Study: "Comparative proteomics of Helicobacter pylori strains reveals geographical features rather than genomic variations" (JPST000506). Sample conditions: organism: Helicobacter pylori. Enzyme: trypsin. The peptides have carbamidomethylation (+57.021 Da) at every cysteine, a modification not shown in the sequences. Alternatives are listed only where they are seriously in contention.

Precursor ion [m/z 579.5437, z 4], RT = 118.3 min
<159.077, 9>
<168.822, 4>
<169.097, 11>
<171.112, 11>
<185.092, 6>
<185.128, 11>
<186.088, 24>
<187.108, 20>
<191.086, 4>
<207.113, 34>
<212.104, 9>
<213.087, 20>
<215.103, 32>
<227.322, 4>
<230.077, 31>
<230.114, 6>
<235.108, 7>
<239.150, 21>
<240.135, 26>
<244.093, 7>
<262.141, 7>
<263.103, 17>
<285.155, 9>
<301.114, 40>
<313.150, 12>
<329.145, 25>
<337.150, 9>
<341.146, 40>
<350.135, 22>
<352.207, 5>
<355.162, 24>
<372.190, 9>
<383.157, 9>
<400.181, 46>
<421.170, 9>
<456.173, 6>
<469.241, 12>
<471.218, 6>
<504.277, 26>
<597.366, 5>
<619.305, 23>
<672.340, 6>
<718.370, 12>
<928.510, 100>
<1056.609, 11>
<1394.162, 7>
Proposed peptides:
1) VDNAVASFDPDQKPIVDKNDK [90%]
Calculated mass: 2314.1441 Da
Precursor error: +0.7 ppm
Matched intensity: 58%
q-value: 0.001
Source protein: Cytotoxin associated protein A (cagA, C8YSD1)
Peak annotations:
<159.077, 9> "?"
<168.822, 4> "?"
<169.097, 11> "?"
<171.112, 11> "?"
<185.092, 6> "?"
<185.128, 11> "?"
<186.088, 24> "?"
<187.108, 20> "a2"
<191.086, 4> "?"
<207.113, 34> "?"
<212.104, 9> "?"
<213.087, 20> "?"
<215.103, 32> "b2"
<227.322, 4> "?"
<230.077, 31> "?"
<230.114, 6> "?"
<235.108, 7> "?"
<239.150, 21> "?"
<240.135, 26> "?"
<244.093, 7> "?"
<262.141, 7> "y2"
<263.103, 17> "?"
<285.155, 9> "internal-NAV"
<301.114, 40> "internal-DNA"
<313.150, 12> "?"
<329.145, 25> "b3"
<337.150, 9> "?"
<341.146, 40> "internal-PDQ"
<350.135, 22> "internal-SFD"
<352.207, 5> "?"
<355.162, 24> "?"
<372.190, 9> "a4"
<383.157, 9> "b4-NH3"
<400.181, 46> "b4"
<421.170, 9> "internal-ASFD"
<456.173, 6> "internal-DPDQ"
<469.241, 12> "internal-PDQK"
<471.218, 6> "?"
<504.277, 26> "y4"
<597.366, 5> "?"
<619.305, 23> "y5"
<672.340, 6> "?"
<718.370, 12> "y6"
<928.510, 100> "y8"
<1056.609, 11> "y9"
<1394.162, 7> "?"